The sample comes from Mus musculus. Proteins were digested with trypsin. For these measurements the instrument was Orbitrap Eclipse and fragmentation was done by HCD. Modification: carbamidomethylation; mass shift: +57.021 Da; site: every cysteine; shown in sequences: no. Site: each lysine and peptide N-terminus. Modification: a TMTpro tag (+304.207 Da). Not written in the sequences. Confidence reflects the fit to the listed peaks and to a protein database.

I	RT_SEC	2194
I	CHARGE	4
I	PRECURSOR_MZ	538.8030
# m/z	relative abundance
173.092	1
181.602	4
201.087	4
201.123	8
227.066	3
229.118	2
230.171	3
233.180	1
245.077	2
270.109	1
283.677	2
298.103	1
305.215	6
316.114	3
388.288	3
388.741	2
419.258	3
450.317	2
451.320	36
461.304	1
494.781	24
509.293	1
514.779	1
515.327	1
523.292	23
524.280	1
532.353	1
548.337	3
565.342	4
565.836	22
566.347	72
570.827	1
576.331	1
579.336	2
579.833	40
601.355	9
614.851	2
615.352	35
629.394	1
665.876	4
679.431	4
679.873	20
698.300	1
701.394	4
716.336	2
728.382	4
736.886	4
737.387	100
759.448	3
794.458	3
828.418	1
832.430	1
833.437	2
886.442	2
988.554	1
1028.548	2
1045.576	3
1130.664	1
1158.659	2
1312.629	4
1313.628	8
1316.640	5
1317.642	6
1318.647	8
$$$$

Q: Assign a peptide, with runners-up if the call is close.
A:
* ARPFPDGLAEDIDK (99%)

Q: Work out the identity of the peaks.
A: {"b11^2": 737.387, "y2": 566.347, "b8^2": 579.833, "y1": 451.320, "b9^2": 615.352, "b6^2": 494.781, "b7^2": 523.292, "b10^2": 679.873, "int. DI-28": 201.123, "intact tag": 305.215, "y3": 679.431, "b11-18^2": 728.382, "int. AE": 201.087, "b4-17": 759.448, "int. ED-18": 227.066, "int. AED": 316.114, "y4": 794.458, "y2-18": 548.337, "b7": 1045.576, "int. ED": 245.077, "int. DI": 229.118, "b7-17": 1028.548, "b4^2": 388.741, "b8": 1158.659, "y2^2": 283.677, "b6": 988.554, "int. AE-28": 173.092, "int. PDG": 270.109, "b2": 532.353, "b2-17": 515.327, "b7-17^2": 514.779, "b8-18^2": 570.827, "a8": 1130.664, "int. AED-18": 298.103}

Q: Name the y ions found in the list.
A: y1, y2, y3 and y4.

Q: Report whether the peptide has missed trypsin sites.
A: No missed cleavages.